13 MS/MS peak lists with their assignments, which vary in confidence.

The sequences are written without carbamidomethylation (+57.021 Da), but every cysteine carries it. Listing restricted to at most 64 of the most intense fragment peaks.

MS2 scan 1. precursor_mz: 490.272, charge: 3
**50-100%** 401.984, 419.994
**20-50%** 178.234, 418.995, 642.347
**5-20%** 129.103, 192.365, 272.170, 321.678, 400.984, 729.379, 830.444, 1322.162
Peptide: KKPGEVTSPTEAPK (60%)
Interpreted peaks:
m/z 129.103: b2²⁺
m/z 321.678: y6²⁺
m/z 642.347: y6
m/z 729.379: y7

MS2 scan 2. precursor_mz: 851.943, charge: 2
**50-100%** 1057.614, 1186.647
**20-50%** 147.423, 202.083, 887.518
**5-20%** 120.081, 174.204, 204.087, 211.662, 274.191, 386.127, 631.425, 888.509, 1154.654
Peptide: SNSDIEGLTTFIIHR (90%)
Interpreted peaks:
m/z 120.081: F immonium
m/z 202.083: b2
m/z 386.127: b4-H2O
m/z 887.518: y7
m/z 1057.614: y9
m/z 1186.647: y10

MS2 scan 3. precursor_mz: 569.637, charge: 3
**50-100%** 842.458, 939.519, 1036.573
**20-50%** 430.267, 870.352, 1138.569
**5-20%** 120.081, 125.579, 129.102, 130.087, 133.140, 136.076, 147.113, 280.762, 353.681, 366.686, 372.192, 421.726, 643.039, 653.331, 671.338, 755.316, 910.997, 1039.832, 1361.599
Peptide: EKNPTTPPPDSIPSVK (90%)
Interpreted peaks:
m/z 129.102: y1-H2O
m/z 130.087: y1-NH3
m/z 147.113: y1
m/z 372.192: b3
m/z 430.267: y4
m/z 653.331: b6-H2O
m/z 671.338: b6
m/z 842.458: y8
m/z 939.519: y9
m/z 1036.573: y10

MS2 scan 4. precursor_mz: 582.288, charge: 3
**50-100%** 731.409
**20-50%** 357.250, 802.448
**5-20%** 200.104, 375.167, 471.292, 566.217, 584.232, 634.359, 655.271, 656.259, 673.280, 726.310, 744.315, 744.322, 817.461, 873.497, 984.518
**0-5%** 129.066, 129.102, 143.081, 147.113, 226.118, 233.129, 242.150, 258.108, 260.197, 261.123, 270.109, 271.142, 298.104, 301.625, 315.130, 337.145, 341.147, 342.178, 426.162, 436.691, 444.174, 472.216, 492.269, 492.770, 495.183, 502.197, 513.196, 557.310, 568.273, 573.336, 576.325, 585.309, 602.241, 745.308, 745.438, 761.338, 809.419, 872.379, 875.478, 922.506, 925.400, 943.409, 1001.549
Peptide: EGEQSAAAQAAPYNPLK (99%)
Interpreted peaks:
m/z 129.102: y1-H2O
m/z 143.081: internal AA
m/z 147.113: y1
m/z 200.104: internal AQ
m/z 233.129: internal PY-CO
m/z 258.108: internal EQ
m/z 260.197: y2
m/z 261.123: internal PY
m/z 271.142: internal AAQ
m/z 298.104: b3-H2O
m/z 315.130: internal GEQ
m/z 342.178: internal AAAQ
m/z 357.250: y3
m/z 375.167: internal PYN
m/z 426.162: b4-H2O
m/z 444.174: b4
m/z 471.292: y4
m/z 492.770: y9-NH3²⁺
m/z 513.196: b5-H2O
m/z 584.232: b6-H2O
m/z 602.241: b6
m/z 634.359: y5
m/z 655.271: b7-H2O
m/z 656.259: b7-NH3
m/z 673.280: b7
m/z 726.310: b8-H2O
m/z 731.409: y6
m/z 744.315: b8
m/z 802.448: y7
m/z 872.379: b9
m/z 873.497: y8
m/z 925.400: b10-H2O
m/z 943.409: b10
m/z 984.518: y9-NH3
m/z 1001.549: y9

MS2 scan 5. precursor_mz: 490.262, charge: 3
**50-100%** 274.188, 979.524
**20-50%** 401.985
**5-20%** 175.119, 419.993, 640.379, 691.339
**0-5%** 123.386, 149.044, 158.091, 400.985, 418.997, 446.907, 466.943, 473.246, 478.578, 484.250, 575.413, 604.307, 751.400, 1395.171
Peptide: RIIEQHSLDSNR as its M+1 isotope (90%)
Interpreted peaks:
m/z 158.091: y1-NH3
m/z 175.119: y1
m/z 484.250: precursor-NH3³⁺
m/z 604.307: y5
m/z 640.379: b5
m/z 691.339: y6

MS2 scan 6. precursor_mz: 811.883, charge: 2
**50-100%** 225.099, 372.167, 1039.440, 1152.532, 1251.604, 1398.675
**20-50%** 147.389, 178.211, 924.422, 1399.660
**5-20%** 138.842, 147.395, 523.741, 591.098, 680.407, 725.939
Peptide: SHFVIDNSGSMATTR (90%)
Interpreted peaks:
m/z 225.099: b2
m/z 372.167: b3
m/z 924.422: y9
m/z 1039.440: y10
m/z 1152.532: y11
m/z 1251.604: y12
m/z 1398.675: y13

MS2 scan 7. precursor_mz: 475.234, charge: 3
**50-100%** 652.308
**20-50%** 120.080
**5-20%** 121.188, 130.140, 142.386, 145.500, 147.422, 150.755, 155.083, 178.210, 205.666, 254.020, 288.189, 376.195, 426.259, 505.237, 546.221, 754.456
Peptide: EDLPGFIFESNR (90%)
Interpreted peaks:
m/z 120.080: F immonium
m/z 155.083: internal PG
m/z 376.195: y3
m/z 505.237: y4
m/z 652.308: y5

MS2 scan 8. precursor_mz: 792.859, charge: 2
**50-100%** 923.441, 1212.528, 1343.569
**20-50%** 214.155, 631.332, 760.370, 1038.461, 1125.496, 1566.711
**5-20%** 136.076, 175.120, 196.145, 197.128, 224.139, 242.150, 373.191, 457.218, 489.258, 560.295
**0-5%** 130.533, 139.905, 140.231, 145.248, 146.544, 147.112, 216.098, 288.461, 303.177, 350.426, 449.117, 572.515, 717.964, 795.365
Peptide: QLMSSDYEAAWQR (99%)
Interpreted peaks:
m/z 136.076: Y immonium
m/z 175.120: y1
m/z 214.155: a2
m/z 224.139: b2-H2O
m/z 242.150: b2
m/z 303.177: y2
m/z 373.191: b3
m/z 457.218: internal AAWQ
m/z 489.258: y3
m/z 560.295: y4
m/z 631.332: y5
m/z 760.370: y6
m/z 923.441: y7
m/z 1038.461: y8
m/z 1125.496: y9
m/z 1212.528: y10
m/z 1343.569: y11

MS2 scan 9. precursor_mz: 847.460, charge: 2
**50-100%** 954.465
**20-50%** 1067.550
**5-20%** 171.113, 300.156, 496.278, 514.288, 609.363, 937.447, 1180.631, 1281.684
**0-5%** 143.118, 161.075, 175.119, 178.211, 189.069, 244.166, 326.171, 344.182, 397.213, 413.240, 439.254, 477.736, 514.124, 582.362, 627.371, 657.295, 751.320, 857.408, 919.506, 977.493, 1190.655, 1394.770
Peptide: AVELTLIPTVSHEER (99%)
Interpreted peaks:
m/z 143.118: a2
m/z 171.113: b2
m/z 175.119: y1
m/z 300.156: b3
m/z 326.171: internal ELT-H2O
m/z 344.182: internal ELT
m/z 413.240: b4
m/z 477.736: y8²⁺
m/z 496.278: b5-H2O
m/z 514.288: b5
m/z 609.363: b6-H2O
m/z 627.371: b6
m/z 657.295: y5
m/z 857.408: y7
m/z 937.447: y8-NH3
m/z 954.465: y8
m/z 1067.550: y9
m/z 1180.631: y10
m/z 1281.684: y11
m/z 1394.770: y12

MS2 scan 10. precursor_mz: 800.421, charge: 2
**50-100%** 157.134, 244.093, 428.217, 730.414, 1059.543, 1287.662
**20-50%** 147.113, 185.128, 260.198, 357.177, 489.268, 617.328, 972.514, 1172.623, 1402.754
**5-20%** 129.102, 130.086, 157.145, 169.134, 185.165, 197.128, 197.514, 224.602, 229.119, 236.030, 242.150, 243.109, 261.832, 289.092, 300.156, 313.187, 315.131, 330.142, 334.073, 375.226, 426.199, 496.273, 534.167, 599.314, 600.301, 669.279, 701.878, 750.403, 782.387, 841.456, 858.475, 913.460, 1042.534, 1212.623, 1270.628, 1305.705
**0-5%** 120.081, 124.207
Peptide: ALQDLSNQLQNDLK (99%)
Interpreted peaks:
m/z 129.102: y1-H2O
m/z 130.086: y1-NH3
m/z 147.113: y1
m/z 157.134: a2
m/z 185.128: b2
m/z 229.119: internal DL
m/z 242.150: internal LQ
m/z 243.109: internal NQ
m/z 244.093: internal QD
m/z 260.198: y2
m/z 313.187: b3
m/z 330.142: internal SNQ
m/z 357.177: internal LQD
m/z 375.226: y3
m/z 428.217: b4
m/z 489.268: y4
m/z 599.314: y5-H2O
m/z 600.301: y5-NH3
m/z 617.328: y5
m/z 730.414: y6
m/z 841.456: y7-NH3
m/z 858.475: y7
m/z 972.514: y8
m/z 1042.534: y9-NH3
m/z 1059.543: y9
m/z 1172.623: y10
m/z 1270.628: y11-NH3
m/z 1287.662: y11

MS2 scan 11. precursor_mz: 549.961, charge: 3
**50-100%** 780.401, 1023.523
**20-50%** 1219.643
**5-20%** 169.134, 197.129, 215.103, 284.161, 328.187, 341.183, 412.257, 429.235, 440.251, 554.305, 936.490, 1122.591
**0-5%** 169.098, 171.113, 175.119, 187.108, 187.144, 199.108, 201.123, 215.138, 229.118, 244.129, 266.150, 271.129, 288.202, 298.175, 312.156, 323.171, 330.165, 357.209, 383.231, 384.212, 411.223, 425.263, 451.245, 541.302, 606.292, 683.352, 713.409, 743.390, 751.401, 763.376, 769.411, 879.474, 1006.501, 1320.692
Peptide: VDLTPVSGVPEEHIR (99%)
Interpreted peaks:
m/z 169.134: internal PV-CO
m/z 171.113: internal TP-CO
m/z 175.119: y1
m/z 187.108: a2
m/z 187.144: internal LT-CO
m/z 197.129: internal PV
m/z 199.108: internal TP
m/z 201.123: internal DL-CO
m/z 215.103: b2
m/z 215.138: internal LT
m/z 229.118: internal DL
m/z 244.129: internal VSG
m/z 266.150: internal PVS-H2O
m/z 284.161: internal PVS
m/z 288.202: y2
m/z 298.175: internal TPV
m/z 312.156: internal DLT-H2O
m/z 328.187: b3
m/z 330.165: internal DLT
m/z 341.183: internal PVSG
m/z 411.223: b4-H2O
m/z 425.263: y3
m/z 429.235: b4
m/z 440.251: internal PVSGV
m/z 554.305: y4
m/z 606.292: internal PEEHI
m/z 683.352: y5
m/z 751.401: b8-H2O
m/z 763.376: y6-NH3
m/z 769.411: b8
m/z 780.401: y6
m/z 879.474: y7
m/z 936.490: y8
m/z 1006.501: y9-NH3
m/z 1023.523: y9
m/z 1122.591: y10
m/z 1219.643: y11
m/z 1320.692: y12

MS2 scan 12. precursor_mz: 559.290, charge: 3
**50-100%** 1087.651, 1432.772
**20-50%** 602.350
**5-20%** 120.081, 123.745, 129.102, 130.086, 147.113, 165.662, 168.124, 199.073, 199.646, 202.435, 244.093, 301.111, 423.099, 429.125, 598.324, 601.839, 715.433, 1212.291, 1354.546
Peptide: NETEDPFKLENVIK (90%)
Interpreted peaks:
m/z 120.081: F immonium
m/z 129.102: y1-H2O
m/z 130.086: y1-NH3
m/z 147.113: y1
m/z 244.093: b2
m/z 601.839: y10²⁺
m/z 602.350: y5
m/z 715.433: y6
m/z 1087.651: y9
m/z 1432.772: y12

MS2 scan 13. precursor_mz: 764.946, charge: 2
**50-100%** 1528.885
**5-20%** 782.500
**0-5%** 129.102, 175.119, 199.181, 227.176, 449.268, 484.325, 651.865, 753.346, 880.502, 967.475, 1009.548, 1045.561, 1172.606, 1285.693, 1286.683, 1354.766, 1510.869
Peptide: LLLYEDAARPVLR (90%)
Interpreted peaks:
m/z 175.119: y1
m/z 199.181: a2
m/z 227.176: b2
m/z 449.268: y8²⁺
m/z 484.325: y4
m/z 651.865: y11²⁺
m/z 782.500: y7
m/z 880.502: y8-NH3
m/z 1009.548: y9-NH3
m/z 1045.561: b9
m/z 1172.606: y10-NH3
m/z 1285.693: y11-NH3
m/z 1354.766: b12
m/z 1528.885: precursor

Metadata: Species listed for the study: Spodoptera frugiperda and Trichoplusia ni. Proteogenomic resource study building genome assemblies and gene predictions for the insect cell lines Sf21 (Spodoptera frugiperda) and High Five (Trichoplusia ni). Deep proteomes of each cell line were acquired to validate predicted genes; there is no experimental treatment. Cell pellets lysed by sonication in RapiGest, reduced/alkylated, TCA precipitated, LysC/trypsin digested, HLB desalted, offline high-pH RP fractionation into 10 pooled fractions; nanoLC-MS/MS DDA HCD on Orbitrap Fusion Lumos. The protease here was trypsin. Multiply charged fragments may be listed at their singly charged m/z, since the data were charge-deconvoluted.